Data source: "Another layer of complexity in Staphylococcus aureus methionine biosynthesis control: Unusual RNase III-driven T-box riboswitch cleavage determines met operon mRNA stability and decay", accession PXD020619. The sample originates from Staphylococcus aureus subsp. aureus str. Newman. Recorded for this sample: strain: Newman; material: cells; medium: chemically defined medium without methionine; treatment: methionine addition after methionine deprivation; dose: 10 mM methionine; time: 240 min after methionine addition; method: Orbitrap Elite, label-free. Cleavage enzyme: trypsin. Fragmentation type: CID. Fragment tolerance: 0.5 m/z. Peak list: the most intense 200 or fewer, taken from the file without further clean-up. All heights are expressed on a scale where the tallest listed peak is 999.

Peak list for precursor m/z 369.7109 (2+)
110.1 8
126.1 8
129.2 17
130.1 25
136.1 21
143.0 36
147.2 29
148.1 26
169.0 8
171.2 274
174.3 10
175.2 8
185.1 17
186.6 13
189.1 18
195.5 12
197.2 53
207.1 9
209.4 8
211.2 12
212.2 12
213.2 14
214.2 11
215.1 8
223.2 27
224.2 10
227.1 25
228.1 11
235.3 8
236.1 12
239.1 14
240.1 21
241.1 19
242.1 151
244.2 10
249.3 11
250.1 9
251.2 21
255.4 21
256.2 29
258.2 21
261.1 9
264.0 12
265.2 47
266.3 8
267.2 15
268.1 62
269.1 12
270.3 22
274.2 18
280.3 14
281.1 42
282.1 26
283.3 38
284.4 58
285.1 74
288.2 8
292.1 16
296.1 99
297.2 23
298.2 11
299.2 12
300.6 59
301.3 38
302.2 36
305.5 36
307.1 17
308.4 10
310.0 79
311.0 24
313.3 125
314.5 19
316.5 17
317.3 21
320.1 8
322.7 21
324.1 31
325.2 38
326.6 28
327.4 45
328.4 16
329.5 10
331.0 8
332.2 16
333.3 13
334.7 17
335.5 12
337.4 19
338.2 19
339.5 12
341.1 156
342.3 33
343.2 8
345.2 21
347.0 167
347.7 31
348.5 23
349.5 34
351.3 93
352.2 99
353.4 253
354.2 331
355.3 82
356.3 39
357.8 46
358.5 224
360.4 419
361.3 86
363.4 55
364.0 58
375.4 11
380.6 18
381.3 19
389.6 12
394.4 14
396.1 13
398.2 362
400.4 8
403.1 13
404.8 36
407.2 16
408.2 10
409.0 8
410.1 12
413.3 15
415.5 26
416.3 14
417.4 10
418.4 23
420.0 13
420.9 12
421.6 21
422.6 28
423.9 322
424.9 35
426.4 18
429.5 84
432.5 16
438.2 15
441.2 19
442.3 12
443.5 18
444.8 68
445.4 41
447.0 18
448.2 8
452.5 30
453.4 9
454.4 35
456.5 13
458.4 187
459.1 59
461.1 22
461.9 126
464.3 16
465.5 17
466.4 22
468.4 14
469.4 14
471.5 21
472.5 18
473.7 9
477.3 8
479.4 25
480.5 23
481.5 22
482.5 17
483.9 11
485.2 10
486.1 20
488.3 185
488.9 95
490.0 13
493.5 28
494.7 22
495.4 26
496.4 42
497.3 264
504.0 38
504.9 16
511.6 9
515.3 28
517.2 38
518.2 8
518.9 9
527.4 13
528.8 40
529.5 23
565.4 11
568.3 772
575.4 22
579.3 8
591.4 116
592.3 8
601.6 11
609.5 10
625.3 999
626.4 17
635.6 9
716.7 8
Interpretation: IGAVIHE (99%)
Modifications: none
Precursor error: +0.1 ppm
Matched intensity: 39%
Bonds covered: 6 of 6
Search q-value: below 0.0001
Organism: Staphylococcus aureus
Neutral mass: 737.407 Da
Fragment ions: 130.1 y1-H2O, 148.1 y1, 171.2 b2, 242.1 b3, 285.1 y2, 313.3 y6^2+ or a4, 341.1 b4, 360.4 prec-H2O^2+, 398.2 y3, 497.3 y4, 568.3 y5, 591.4 b6, 592.3 b6 13C, 625.3 y6, 626.4 y6 13C